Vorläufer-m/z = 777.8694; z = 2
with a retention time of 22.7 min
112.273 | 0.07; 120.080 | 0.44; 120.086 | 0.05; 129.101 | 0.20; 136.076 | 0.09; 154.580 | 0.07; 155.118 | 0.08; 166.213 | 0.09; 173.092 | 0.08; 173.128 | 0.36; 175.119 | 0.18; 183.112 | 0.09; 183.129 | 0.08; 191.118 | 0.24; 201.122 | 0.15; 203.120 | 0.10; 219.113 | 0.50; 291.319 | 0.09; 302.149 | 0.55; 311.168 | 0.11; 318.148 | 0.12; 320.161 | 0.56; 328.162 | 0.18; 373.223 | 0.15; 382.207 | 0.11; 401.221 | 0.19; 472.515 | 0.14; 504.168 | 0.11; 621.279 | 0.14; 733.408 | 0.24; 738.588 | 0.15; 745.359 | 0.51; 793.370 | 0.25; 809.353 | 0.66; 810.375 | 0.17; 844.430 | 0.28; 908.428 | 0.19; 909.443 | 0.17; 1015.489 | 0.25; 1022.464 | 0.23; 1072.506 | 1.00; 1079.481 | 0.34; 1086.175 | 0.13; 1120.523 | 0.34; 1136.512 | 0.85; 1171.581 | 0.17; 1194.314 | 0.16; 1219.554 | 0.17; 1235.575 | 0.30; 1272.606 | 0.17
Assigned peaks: 120.080 (imm(F)), 173.092 (int(AT)), 173.128 (int(TV-CO)), 175.119 (y1), 183.112 (int(TV-H2O)), 191.118 (a2), 201.122 (int(TV)), 219.113 (b2), 302.149 (b3-H2O), 320.161 (b3), 328.162 (int(VGGN)), 401.221 (b4-H2O), 621.279 (y6), 745.359 (y8-CH4SO), 809.353 (y8), 844.430 (y9-CH4SO), 908.428 (y9), 1015.489 (y11-CH4SO), 1022.464 (y10), 1072.506 (y12-CH4SO), 1079.481 (y11), 1136.512 (y12), 1171.581 (y13-CH4SO), 1235.575 (y13)
Putative peptide: FATVGGNVSTNAGGM(ox)R (99%)
Elemental formula: C63H103N21O23S | Calculated monoisotopic mass: 1553.7256 Da | Precursor mass error: -0.9 ppm | Bonds covered: 9 of 15 | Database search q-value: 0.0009 | Protein match: Putative glycolate oxidase, subunit GlcD (HMP0721_1530, E6MHP5) | Residues: 144-159 | Taxon: Pseudoramibacter alactolyticus | Measured neutral mass: 1553.724 Da

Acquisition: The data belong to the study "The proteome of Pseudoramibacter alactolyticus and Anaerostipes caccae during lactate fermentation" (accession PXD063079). The study's record names Anaerostipes caccae and Pseudoramibacter alactolyticus. The sample: material: cells; time: mid-exponential phase. enzyme=trypsin. MS/MS on Q Exactive, fragmentation by HCD.